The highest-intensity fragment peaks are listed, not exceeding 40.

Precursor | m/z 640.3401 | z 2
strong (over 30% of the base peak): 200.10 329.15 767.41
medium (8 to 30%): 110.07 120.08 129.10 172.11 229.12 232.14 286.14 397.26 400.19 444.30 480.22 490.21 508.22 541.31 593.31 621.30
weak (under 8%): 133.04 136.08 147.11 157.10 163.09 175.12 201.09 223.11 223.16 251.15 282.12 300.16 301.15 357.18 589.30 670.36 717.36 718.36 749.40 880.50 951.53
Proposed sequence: [Carbamyl]-GVEAIPEGSHIK
P(correct): 0.99
Could also be: none in contention
Monoisotopic mass: 1278.6568 Da
Matched intensity: 76%
Bonds covered: 8 of 11
Taxon: Homo sapiens
Explained peaks:
m/z 110.07: H immonium
m/z 129.10: y1-H2O
m/z 147.11: y1
m/z 172.11: a2
m/z 200.10: b2
m/z 201.09: int(EA)
m/z 223.16: int(HI-CO)
m/z 229.12: int(VE)
m/z 251.15: int(HI)
m/z 282.12: int(GSH)
m/z 300.16: int(VEA)
m/z 301.15: a3
m/z 329.15: b3
m/z 397.26: y3
m/z 400.19: b4
m/z 508.22: int(PEGSH)
m/z 541.31: y5
m/z 621.30: int(PEGSHI)
m/z 670.36: y6
m/z 749.40: y7-H2O
m/z 767.41: y7
m/z 880.50: y8
m/z 951.53: y9

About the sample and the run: Sample species: Homo sapiens. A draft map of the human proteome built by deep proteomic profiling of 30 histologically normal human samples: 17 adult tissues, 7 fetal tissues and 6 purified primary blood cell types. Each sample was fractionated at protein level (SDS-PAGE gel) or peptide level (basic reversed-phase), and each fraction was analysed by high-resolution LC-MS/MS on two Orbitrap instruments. The sample: clinical group: histologically normal; time: adult; material: monocytes; extract: basic reversed-phase peptide fractionation; method: basic reversed-phase fractionation, LTQ Orbitrap Velos; fraction: 24. The sample was digested using trypsin. Peptides were fragmented with HCD.